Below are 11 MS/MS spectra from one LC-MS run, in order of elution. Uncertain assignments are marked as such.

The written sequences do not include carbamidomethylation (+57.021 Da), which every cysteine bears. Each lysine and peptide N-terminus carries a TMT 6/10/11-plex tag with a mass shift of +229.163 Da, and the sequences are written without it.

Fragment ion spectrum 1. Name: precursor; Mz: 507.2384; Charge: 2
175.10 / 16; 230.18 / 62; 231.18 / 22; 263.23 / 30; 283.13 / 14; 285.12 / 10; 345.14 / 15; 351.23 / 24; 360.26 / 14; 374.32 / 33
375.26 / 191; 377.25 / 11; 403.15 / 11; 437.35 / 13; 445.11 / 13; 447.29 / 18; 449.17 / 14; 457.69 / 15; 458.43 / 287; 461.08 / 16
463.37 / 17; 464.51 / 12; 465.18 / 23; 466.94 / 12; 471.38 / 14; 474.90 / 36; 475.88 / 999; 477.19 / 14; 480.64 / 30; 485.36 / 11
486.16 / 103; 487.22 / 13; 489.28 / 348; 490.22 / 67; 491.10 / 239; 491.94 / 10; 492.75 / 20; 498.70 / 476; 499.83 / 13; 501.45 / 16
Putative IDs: unidentified

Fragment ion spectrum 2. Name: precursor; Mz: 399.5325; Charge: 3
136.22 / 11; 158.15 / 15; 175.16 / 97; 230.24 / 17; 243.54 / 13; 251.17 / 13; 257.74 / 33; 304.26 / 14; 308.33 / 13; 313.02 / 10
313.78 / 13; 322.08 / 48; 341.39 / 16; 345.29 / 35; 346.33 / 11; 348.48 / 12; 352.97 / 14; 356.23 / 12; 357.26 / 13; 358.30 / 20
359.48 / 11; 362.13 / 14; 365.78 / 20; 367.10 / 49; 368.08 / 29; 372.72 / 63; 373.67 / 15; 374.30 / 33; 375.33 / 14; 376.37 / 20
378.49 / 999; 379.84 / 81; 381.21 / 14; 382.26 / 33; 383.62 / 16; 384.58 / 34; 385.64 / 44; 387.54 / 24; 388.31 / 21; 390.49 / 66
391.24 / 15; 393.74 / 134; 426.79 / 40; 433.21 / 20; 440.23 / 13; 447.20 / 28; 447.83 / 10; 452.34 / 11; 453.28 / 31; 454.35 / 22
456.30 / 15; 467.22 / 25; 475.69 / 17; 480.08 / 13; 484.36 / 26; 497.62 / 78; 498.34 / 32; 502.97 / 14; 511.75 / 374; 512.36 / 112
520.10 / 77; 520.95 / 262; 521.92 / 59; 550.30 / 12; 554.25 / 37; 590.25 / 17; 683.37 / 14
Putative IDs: {"DRENYDR": 0.60}
Peak labels: 175.16 y1, 453.28 y3, 426.79 y6^2, 345.29 b1, 372.72 b4^2, 511.75 b6^2, 484.36 b2-NH3, 393.74 p-H2O^3

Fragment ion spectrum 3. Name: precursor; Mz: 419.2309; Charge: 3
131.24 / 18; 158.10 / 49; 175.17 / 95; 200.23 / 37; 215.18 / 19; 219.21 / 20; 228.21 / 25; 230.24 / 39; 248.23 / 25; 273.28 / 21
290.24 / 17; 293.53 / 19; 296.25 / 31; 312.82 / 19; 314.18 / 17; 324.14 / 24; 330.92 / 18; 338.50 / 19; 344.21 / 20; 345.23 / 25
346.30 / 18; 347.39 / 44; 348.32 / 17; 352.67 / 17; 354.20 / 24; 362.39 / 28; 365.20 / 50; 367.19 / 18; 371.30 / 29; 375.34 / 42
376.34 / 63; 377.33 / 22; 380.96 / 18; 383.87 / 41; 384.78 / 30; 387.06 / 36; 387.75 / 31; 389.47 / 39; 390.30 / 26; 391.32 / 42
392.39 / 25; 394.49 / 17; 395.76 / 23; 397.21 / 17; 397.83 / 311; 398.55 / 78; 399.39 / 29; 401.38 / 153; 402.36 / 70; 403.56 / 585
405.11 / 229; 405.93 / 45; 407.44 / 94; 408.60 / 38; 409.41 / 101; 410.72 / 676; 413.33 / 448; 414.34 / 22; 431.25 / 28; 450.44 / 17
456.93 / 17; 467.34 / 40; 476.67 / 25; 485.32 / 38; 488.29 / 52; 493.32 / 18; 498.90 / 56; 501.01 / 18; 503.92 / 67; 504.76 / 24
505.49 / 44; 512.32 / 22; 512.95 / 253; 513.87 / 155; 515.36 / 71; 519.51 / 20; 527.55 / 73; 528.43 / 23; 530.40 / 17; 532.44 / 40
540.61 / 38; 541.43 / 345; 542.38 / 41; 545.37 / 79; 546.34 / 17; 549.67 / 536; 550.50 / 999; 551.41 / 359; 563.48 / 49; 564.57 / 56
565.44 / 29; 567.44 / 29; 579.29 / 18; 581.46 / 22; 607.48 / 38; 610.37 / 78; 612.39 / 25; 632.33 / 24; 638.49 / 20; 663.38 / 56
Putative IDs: unknown

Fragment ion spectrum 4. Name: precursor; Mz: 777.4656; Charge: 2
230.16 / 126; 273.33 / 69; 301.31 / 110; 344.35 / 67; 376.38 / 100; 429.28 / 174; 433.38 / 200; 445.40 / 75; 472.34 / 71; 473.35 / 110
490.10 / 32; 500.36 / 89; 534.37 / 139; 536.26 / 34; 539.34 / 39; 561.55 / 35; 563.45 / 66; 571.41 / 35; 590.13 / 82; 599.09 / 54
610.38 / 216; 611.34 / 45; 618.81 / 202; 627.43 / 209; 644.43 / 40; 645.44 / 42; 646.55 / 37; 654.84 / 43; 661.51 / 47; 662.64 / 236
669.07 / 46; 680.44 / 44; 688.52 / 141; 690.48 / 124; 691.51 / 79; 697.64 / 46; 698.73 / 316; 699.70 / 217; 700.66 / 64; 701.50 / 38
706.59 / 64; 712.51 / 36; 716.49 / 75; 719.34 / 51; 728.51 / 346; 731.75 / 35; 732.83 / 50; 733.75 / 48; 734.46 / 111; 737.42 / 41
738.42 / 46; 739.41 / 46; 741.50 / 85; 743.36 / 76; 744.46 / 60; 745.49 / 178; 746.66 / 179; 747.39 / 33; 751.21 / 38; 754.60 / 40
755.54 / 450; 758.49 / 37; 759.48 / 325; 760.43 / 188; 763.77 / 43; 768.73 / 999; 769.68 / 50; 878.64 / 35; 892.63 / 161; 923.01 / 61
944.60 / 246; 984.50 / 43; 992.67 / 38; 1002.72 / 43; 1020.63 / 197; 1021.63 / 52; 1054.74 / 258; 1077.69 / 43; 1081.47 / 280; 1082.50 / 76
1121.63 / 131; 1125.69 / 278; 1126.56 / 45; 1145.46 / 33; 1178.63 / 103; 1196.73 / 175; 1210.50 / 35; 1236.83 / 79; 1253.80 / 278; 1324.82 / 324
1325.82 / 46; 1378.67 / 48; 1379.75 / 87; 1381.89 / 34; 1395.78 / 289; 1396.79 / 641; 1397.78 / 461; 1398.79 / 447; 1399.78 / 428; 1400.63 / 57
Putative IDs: no reliable match

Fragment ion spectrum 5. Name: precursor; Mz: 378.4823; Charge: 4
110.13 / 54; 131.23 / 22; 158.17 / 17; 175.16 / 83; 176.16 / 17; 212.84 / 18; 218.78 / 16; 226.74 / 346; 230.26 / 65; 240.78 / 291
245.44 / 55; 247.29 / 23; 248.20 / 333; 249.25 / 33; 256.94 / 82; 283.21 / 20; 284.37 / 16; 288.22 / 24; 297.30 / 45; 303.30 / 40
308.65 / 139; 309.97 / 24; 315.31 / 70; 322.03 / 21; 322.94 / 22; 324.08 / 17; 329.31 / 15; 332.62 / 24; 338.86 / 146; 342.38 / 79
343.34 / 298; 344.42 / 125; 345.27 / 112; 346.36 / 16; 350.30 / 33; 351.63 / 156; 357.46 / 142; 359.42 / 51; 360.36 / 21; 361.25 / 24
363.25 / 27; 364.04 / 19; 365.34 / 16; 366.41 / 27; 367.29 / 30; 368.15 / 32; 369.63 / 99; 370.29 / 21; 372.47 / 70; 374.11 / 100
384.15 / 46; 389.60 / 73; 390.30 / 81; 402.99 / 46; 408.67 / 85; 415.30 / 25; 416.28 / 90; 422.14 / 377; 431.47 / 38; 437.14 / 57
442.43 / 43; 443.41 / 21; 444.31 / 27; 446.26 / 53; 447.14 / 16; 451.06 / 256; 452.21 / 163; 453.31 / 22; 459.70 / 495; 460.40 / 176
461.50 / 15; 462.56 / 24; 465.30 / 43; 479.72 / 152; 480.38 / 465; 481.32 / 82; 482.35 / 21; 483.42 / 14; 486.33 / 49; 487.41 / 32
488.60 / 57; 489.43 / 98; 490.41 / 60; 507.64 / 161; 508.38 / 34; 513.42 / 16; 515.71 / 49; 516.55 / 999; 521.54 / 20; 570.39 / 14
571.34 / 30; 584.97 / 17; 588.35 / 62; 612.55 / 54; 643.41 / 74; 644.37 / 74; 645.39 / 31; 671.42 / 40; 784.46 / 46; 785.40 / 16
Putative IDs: {"IHEQEKIR": 0.75}
Peak labels: 175.16 y1, 288.22 y2, 516.55 y6^2, 390.30 y7^3, 343.34 b1, 480.38 b2, 240.78 b2^2, 369.63 b4^2, 315.31 a1, 374.11 p-H2O^4, 110.13 Imm-H, 481.32 b2+i

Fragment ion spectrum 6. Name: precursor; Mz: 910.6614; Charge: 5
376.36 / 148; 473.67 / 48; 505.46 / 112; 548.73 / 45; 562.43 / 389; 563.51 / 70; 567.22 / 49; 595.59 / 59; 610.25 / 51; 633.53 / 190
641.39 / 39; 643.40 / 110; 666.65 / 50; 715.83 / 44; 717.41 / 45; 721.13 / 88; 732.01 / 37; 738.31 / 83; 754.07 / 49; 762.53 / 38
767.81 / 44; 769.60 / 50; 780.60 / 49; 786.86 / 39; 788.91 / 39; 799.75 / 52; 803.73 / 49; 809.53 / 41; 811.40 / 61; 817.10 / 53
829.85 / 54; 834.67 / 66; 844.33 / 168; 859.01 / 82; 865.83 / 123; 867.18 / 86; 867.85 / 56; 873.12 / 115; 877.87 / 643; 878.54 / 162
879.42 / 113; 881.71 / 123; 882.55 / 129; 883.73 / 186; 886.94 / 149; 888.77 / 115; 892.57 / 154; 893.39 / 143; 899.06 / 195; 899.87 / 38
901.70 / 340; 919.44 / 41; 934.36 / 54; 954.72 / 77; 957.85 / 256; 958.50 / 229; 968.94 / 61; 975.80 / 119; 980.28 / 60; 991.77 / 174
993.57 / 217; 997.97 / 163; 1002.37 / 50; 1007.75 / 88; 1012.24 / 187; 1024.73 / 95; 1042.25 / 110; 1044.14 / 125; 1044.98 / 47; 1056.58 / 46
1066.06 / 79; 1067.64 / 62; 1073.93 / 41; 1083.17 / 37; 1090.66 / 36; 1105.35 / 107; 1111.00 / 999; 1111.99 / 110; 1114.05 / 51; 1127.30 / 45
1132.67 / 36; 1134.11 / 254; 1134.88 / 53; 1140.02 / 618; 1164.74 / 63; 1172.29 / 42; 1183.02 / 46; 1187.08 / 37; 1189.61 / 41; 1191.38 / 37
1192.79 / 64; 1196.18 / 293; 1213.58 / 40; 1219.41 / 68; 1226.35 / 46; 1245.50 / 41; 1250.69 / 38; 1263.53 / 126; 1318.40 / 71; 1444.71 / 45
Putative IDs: unidentified

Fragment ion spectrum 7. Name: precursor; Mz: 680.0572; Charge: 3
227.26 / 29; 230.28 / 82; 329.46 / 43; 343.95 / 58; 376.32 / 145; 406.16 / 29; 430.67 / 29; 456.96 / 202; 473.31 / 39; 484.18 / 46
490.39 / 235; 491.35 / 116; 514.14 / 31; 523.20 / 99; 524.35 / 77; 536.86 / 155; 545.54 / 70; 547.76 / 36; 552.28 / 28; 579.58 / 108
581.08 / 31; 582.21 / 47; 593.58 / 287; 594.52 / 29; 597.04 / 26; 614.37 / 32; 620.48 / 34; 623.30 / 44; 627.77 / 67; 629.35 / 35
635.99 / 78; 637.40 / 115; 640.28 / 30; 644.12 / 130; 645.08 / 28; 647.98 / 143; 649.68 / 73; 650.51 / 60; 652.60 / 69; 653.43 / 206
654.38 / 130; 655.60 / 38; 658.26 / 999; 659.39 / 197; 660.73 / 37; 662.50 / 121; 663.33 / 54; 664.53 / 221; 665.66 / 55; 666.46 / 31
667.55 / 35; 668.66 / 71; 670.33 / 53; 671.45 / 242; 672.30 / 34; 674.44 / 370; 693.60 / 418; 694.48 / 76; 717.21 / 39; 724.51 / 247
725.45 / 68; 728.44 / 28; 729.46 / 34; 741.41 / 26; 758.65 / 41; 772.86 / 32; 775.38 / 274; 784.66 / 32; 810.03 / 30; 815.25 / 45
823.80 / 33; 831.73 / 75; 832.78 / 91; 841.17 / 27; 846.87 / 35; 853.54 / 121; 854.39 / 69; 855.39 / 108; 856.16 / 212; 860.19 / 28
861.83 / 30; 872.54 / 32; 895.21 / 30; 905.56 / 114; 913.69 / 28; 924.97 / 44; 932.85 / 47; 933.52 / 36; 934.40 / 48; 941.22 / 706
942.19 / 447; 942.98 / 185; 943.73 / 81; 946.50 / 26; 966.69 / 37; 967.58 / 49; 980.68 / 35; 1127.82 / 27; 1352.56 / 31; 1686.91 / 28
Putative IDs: unassigned

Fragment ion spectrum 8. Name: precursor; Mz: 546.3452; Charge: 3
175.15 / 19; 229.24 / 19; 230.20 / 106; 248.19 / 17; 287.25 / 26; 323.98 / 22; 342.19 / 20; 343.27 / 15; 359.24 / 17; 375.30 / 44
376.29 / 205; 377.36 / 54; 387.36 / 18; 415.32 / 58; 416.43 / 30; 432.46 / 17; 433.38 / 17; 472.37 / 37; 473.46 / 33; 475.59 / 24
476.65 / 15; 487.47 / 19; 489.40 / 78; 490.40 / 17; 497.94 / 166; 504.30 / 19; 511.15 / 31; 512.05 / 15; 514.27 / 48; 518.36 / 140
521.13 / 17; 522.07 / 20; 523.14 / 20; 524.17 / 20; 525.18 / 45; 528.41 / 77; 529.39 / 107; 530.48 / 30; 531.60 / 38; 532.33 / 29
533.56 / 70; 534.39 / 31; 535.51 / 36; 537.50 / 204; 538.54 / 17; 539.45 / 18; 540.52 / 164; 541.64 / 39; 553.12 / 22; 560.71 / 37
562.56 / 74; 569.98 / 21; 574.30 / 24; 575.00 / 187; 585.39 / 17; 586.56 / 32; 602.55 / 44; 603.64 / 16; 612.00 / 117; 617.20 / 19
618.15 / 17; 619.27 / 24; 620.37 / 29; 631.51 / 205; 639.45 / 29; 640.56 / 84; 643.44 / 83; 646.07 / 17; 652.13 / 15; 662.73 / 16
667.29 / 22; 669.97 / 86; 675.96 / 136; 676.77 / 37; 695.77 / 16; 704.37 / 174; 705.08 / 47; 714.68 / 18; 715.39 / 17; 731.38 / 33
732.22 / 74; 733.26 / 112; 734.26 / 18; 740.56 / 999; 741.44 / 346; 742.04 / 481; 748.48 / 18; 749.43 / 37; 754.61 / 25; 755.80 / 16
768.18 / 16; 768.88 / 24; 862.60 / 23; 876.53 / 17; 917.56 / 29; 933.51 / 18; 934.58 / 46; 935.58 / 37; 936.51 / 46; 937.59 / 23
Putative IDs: {"EFKGDLIK": 0.45}
Peak labels: 376.29 y1, 489.40 y2, 602.55 y3, 518.36 b5^2, 575.00 b6^2, 631.51 b7^2, 540.52 p-H2O^3, 377.36 y1+i, 490.40 y2+i, 603.64 y3+i

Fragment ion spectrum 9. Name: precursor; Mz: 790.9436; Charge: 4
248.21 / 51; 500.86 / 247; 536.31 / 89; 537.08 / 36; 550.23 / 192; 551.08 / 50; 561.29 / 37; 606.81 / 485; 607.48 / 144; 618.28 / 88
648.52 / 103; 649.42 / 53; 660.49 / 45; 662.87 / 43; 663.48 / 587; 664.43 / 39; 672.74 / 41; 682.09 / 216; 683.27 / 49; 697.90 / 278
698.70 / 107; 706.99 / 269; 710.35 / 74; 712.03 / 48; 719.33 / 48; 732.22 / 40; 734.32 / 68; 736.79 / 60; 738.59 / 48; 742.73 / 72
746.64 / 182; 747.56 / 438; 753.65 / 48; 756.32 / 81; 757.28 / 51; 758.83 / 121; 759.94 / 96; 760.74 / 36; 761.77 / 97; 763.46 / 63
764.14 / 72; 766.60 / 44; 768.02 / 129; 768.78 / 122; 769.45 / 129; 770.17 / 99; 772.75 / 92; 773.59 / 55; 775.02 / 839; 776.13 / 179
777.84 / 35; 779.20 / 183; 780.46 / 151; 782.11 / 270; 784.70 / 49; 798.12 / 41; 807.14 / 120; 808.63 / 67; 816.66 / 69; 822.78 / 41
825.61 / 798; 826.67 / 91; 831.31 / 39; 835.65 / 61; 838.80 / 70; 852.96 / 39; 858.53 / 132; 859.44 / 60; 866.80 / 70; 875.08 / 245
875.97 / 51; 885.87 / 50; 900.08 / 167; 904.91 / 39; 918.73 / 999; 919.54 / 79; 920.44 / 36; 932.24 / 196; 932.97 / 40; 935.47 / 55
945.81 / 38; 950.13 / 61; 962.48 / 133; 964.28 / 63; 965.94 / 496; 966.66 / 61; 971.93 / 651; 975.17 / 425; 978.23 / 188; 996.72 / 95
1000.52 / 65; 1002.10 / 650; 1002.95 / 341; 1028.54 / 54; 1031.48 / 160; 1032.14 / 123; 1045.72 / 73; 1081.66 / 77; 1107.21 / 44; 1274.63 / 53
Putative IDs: no peptide assigned

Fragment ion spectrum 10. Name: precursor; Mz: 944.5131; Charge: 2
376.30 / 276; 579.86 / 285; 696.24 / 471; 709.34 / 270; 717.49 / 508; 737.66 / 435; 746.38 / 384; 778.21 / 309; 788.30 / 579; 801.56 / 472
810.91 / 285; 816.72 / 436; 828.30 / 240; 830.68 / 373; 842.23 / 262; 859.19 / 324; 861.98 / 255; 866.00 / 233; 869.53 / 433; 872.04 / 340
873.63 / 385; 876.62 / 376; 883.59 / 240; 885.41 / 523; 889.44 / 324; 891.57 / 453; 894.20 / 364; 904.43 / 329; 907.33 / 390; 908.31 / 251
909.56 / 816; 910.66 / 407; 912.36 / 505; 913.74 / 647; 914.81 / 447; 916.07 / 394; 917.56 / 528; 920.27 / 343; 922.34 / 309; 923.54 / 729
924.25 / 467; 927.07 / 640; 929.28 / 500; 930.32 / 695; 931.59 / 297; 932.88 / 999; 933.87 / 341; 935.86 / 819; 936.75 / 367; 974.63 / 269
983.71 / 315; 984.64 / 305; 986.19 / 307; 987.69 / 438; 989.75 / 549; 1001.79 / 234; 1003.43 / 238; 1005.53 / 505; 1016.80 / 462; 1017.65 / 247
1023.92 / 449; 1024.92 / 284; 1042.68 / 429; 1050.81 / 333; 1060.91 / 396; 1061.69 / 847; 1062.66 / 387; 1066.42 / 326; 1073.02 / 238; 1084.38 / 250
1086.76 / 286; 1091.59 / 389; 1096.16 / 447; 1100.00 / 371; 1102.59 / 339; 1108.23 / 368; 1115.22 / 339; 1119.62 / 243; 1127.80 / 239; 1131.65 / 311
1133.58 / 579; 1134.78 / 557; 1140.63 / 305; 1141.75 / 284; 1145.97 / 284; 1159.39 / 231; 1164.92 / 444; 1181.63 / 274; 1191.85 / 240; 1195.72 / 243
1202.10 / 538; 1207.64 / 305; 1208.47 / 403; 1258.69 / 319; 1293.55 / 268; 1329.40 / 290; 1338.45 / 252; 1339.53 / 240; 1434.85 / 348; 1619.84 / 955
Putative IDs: no peptide assigned

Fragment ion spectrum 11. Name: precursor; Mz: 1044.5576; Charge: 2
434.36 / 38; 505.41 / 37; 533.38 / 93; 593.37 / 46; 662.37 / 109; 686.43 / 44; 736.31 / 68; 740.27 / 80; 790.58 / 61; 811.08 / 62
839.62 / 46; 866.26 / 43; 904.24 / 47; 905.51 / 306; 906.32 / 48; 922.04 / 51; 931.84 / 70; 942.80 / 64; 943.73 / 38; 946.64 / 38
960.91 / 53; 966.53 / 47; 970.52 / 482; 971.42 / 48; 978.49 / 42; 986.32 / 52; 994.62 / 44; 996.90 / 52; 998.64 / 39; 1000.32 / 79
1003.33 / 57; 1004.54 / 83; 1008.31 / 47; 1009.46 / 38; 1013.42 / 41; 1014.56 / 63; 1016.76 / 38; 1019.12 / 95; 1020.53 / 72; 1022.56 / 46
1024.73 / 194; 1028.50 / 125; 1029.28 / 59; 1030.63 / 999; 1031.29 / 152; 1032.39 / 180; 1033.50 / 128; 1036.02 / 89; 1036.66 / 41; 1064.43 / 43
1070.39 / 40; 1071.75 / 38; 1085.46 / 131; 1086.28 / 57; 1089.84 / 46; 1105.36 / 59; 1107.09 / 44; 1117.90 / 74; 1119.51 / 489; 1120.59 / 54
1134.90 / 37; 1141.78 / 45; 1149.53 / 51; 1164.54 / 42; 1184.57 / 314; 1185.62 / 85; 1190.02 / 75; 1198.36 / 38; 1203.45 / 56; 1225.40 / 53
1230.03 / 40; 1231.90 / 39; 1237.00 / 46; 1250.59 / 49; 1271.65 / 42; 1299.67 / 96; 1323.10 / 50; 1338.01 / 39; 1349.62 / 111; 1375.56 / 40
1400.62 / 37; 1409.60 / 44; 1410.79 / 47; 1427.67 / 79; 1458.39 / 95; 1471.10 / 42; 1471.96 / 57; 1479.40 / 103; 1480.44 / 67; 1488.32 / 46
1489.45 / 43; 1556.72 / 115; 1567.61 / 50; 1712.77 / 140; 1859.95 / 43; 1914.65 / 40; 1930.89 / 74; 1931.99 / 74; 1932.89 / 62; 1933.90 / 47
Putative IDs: no reliable match

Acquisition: The sample was taken from Homo sapiens. Digestion was done with trypsin. Measured on Orbitrap Fusion Lumos (CID). Fragments were measured at unit resolution, so match them within 0.5 m/z.